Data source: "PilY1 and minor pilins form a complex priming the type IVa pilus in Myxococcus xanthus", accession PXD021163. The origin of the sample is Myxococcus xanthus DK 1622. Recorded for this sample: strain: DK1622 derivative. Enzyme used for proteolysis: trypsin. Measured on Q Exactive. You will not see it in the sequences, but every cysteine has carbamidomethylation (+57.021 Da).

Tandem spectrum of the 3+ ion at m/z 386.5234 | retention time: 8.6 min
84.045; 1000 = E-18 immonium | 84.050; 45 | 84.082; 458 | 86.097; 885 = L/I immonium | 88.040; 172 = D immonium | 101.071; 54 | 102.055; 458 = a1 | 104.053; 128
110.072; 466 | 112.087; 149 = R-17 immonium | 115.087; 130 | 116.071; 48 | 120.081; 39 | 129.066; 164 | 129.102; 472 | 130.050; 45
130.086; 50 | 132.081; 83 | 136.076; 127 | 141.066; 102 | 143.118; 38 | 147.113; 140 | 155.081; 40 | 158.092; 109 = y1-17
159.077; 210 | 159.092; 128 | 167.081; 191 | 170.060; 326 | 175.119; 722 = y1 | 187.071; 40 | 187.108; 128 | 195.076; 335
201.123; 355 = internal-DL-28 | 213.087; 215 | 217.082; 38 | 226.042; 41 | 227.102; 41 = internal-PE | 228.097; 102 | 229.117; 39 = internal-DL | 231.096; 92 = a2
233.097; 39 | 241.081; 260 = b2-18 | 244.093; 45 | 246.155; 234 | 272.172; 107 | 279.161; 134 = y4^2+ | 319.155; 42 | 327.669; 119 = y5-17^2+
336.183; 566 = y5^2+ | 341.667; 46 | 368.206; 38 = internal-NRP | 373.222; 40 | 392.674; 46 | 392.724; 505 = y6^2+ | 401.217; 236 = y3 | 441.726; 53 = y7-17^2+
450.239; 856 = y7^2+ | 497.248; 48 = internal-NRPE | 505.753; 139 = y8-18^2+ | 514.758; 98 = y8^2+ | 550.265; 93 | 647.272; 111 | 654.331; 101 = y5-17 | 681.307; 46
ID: EEDLNRPER
Reliability: 99%
Close rivals: none
PTMs: none; Molecular formula: C46H76N16O19; Bonds covered: 7 of 8; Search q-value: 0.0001; Precursor neutral mass: 1156.548 Da